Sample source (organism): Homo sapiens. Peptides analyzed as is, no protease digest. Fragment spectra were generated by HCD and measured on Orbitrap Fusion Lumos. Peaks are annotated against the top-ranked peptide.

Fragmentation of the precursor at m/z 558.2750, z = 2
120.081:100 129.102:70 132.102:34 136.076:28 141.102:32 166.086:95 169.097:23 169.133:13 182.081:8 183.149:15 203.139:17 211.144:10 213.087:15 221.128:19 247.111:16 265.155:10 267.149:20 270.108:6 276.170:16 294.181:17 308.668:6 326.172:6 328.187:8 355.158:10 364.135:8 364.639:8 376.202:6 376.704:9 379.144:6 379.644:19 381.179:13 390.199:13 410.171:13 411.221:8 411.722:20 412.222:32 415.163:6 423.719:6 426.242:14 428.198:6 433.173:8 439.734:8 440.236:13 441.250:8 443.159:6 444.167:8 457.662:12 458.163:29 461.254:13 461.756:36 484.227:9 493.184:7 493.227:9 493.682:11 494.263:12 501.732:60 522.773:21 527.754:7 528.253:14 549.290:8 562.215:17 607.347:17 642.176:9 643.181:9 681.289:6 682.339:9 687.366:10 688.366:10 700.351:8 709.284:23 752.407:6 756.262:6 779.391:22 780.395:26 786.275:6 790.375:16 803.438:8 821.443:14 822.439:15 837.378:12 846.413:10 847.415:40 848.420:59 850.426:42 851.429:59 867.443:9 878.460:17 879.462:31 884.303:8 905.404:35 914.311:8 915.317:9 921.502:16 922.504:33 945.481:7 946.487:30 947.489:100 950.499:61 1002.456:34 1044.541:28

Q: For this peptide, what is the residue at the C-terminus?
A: The residue is phenylalanine (F).

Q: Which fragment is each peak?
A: 166.086 [y(1) +F] | 294.181 [y(2) +K] | 441.250 [y(3) +F] | 790.375 [y(6) +GYE] | 905.404 [y(7) +D] | 1002.456 [y(8) +P] | 501.732 [y(8)²⁺] | 211.144 [b(2) +LP] | 326.172 [b(3) +D] | 276.170 [y(2)-H2O] | 183.149 [a(2)] | 270.108 [internal-PDG] | 433.173 [internal-PDGY] | 562.215 [internal-PDGYE] | 709.284 [internal-PDGYEF] | 120.081 [imm F] | 136.076 [imm Y]

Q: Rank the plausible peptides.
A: LPDGYEFKF
How sure: 0.99